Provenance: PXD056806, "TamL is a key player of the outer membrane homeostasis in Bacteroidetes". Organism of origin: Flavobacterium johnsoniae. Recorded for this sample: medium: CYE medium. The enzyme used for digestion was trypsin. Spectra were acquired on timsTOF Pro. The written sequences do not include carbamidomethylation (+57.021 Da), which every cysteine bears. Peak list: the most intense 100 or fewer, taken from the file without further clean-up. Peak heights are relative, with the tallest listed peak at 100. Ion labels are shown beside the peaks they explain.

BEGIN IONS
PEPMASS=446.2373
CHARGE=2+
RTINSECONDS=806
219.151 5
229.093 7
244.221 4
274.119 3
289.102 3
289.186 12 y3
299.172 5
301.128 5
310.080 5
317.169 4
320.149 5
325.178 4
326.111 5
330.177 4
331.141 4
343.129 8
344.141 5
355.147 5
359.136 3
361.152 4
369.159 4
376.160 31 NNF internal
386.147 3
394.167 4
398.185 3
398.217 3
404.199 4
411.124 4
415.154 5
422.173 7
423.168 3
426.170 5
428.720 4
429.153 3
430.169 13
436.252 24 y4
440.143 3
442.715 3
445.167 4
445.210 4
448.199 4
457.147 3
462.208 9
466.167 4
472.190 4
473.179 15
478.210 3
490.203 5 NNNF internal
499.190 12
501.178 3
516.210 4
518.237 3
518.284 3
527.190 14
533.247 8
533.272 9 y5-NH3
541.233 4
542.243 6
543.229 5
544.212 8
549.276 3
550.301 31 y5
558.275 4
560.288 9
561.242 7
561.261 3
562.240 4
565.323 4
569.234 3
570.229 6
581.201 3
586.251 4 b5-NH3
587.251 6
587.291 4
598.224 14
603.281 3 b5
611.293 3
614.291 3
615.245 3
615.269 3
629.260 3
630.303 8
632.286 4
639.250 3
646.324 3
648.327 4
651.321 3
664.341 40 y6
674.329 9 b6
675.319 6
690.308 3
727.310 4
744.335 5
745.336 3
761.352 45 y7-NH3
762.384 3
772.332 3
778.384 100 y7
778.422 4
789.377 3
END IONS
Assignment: INNNFAAK
Probability: 0.99
Other candidates: none found
Modified residues: none; Calculated mass: 890.4610 Da; Intensity explained: 43%; Backbone bonds with an ion: 6 of 7; Taxon: Flavobacterium johnsoniae; Stretches of unproven order: A7-K8